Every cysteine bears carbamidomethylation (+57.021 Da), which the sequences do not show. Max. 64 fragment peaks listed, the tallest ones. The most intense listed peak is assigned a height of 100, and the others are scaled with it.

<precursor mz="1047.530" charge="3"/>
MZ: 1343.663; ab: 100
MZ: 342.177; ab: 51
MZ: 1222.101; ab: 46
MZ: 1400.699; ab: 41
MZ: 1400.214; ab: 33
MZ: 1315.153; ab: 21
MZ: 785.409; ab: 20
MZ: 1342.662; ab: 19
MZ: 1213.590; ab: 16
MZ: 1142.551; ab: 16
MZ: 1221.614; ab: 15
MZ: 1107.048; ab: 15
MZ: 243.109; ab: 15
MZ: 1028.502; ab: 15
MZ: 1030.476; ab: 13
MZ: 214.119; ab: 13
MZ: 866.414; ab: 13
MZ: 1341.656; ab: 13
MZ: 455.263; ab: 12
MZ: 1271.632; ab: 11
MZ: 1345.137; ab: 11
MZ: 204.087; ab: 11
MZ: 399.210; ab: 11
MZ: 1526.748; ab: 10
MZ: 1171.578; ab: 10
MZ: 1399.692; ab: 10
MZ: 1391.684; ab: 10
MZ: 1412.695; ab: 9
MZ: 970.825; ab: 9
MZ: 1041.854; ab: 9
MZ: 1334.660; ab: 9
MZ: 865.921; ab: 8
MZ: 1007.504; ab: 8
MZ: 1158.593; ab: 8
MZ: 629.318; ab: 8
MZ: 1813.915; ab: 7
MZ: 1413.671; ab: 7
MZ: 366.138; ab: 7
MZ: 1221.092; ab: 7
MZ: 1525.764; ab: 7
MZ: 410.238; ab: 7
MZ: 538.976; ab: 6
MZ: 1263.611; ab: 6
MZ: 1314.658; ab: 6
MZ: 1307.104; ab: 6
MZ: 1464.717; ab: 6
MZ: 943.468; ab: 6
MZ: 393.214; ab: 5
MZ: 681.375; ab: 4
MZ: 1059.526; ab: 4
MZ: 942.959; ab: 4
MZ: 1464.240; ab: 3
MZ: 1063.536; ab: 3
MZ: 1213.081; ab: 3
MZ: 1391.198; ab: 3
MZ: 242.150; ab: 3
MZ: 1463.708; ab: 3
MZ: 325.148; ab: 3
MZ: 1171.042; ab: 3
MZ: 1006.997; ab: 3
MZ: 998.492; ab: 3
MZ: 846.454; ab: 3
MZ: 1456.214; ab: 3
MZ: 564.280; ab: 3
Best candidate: VNQIGSVTESLQACKLAQANGWGVMVSHR (firm, 99%)
Modifications: only the fixed ones
Chemical formula: C133H218N42O42S2
Calculated mass: 3139.5655 Da
Share of listed intensity explained: 69%
Organism: Homo sapiens
Measured neutral mass: 3139.568 Da
Order not fixed by the main ion series: V1-N2, C14-K15, G21-W22, G23-V24, M25-V26, S27-R29
Peaks accounted for: 1343.663 y25^2+ | 342.177 b3 | 1222.101 y22^2+ | 1400.214 y26^2+ | 1315.153 y24^2+ | 785.409 y7 | 1342.662 y12 13C | 1213.590 y11 | 1142.551 y10 | 1107.048 y20^2+ | 243.109 internal NQ | 1028.502 y9 | 214.119 b2 | 1341.656 y12 | 455.263 b4 | 1271.632 y23^2+ | 399.210 y3 | 1171.578 y21^2+ | 1391.684 y26-17^2+ | 1412.695 y13 | 1041.854 prec-17^3+ | 1334.660 y25-18^2+ | 629.318 y5 | 1813.915 y16 | 1525.764 y14 | 943.468 y17^2+ 13C | 393.214 y7^2+ | 942.959 y17^2+ | 1464.240 y27^2+ | 1063.536 y19^2+ | 1213.081 y22-18^2+ | 1391.198 y26-18^2+ | 242.150 internal QI | 325.148 b3-17 | 1006.997 y18^2+ | 998.492 b10-17

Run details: Origin (species): Homo sapiens. Exosomes/extracellular vesicles isolated from AML blast culture supernatants; proteins digested and analysed by LC-MS/MS on a Q Exactive. The sample: material: exosomes (extracellular vesicles) from AML blasts; clinical group: acute myeloid leukemia; method: LC-MS/MS, Q Exactive. Digestion protease: trypsin. Spectra were acquired by HCD fragmentation.